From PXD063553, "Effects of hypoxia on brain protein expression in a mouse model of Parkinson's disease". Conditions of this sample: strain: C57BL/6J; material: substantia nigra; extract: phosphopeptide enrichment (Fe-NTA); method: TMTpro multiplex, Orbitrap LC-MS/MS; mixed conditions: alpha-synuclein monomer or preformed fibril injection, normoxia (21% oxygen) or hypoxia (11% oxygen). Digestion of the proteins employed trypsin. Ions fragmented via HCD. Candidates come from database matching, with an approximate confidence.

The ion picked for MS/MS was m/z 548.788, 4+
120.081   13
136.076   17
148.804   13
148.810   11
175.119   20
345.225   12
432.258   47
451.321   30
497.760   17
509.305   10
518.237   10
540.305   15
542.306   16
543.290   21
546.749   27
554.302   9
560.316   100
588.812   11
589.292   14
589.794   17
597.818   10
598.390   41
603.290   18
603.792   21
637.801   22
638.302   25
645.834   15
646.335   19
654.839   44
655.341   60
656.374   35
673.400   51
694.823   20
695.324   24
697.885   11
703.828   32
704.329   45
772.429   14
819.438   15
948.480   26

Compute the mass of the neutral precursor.
2191.123 Da, which is the difference m/z − 1.00728 multiplied by 4.

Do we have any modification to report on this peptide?
Yes, this peptide carries a TMTpro tag on the N-terminus and phosphorylation on S3.

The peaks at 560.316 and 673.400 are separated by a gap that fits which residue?
The gap amounts to 113.084; the matching residue is leucine or isoleucine (L/I) at residue mass 113.084.

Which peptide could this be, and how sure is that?
[TMTpro]-RFS[Phospho]MEGISNILQSGIR
Certainty: 99%

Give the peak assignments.
120.081 (imm F) | 175.119 (y1) | 345.225 (y3) | 432.258 (y4) | 497.760 (b6-H3PO4^2) | 518.237 (b5^2) | 542.306 (y5-H2O) | 543.290 (y5-NH3) | 546.749 (b6^2) | 554.302 (b7-H3PO4^2) | 560.316 (y5) | 597.818 (b8-H3PO4^2) | 603.290 (b7^2) | 603.792 (b7^2 isotope) | 637.801 (b8-H2O^2) | 638.302 (b8-H2O^2 isotope) | 654.839 (b9-H3PO4^2) | 655.341 (b9-H3PO4^2 isotope) | 656.374 (y6-NH3) | 673.400 (y6) | 694.823 (b9-H2O^2) | 695.324 (b9-H2O^2 isotope) | 703.828 (b9^2) | 704.329 (b9^2 isotope)

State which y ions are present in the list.
y1, y3, y4, y5 and y6.

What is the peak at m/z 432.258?
m/z 432.258 is y4: the last 4 residues (SGIR), charge 1+.

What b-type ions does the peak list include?
b5, b6, b7 and b9.